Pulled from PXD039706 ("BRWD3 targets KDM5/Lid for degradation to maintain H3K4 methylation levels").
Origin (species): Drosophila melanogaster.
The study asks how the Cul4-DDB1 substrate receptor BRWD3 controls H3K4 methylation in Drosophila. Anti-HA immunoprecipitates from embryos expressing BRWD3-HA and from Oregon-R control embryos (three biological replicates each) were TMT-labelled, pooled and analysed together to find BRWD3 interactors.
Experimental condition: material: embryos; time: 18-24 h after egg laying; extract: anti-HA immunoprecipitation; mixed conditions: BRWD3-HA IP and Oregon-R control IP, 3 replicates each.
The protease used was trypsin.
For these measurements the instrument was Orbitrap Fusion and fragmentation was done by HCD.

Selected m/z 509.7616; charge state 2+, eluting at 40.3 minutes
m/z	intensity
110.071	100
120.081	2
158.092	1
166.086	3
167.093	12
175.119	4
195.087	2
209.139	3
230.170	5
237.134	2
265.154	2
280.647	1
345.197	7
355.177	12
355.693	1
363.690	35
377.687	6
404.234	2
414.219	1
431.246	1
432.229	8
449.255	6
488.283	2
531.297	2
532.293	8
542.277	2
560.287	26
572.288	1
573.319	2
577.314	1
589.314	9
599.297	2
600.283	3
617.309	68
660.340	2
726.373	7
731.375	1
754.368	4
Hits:
1. (tmt)-DSQGHVF | 99%
Chemical formula: C42[13C]4H68N11[15N]O14; Calculated monoisotopic mass: 1017.5082 Da; Matched intensity: 80%; Cleavages seen: 6 of 6; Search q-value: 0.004; Neutral mass: 1017.509 Da; Residues the ladder does not order: none
Annotated peaks:
110.071	100	Imm-H
120.081	2	Imm-F
158.092	1	none
166.086	3	y(1)
167.093	12	int. GH-CO
175.119	4	none
195.087	2	int. GH
209.139	3	int. HV-CO
230.170	5	intact tag
237.134	2	int. HV
265.154	2	y(2)
280.647	1	none
345.197	7	b(1)
355.177	12	none
355.693	1	none
363.690	35	none
377.687	6	b(5)^2
404.234	2	a(2)
414.219	1	b(2)-H2O
431.246	1	none
432.229	8	b(2)
449.255	6	none
488.283	2	none
531.297	2	none
532.293	8	a(3)
542.277	2	b(3)-H2O
560.287	26	b(3)
572.288	1	none
573.319	2	none
577.314	1	none
589.314	9	a(4)
599.297	2	b(4)-H2O
600.283	3	b(4)-NH3
617.309	68	b(4)
660.340	2	none
726.373	7	a(5)
731.375	1	none
754.368	4	b(5)